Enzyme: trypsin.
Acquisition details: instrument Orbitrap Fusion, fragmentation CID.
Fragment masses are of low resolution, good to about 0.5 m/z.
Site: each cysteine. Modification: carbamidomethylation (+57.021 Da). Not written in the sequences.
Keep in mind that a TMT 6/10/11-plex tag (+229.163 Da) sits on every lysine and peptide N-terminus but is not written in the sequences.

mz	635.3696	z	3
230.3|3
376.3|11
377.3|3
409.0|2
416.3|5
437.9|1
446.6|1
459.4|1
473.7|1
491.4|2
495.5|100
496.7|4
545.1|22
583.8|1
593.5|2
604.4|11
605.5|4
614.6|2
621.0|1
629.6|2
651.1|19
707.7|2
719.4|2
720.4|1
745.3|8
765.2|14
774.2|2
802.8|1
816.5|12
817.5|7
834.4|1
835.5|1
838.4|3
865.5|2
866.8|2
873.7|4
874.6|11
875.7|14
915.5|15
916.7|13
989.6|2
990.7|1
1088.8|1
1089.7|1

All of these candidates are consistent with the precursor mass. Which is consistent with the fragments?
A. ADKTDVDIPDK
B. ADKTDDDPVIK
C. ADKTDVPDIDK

C, peptide ADKTDVPDIDK. The matched b and y ions number 16 for A, 10 for B and 20 for C.

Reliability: 0.99
Assigned peaks:
y(1) 376.3
y(2) 491.4
y(3) 604.4
y(4) 719.4
y(5) 816.5
y(6) 915.5
y(9)++ 745.3
b(2) 416.3
b(4) 874.6
b(5) 989.6
b(5)++ 495.5
b(6)++ 545.1
b(8)++ 651.1
b(9)++ 707.7
b(10)++ 765.2
y(1) iso1 377.3
y(3) iso1 605.5
y(4) iso1 720.4
y(5) iso1 817.5
b(5) iso1 990.7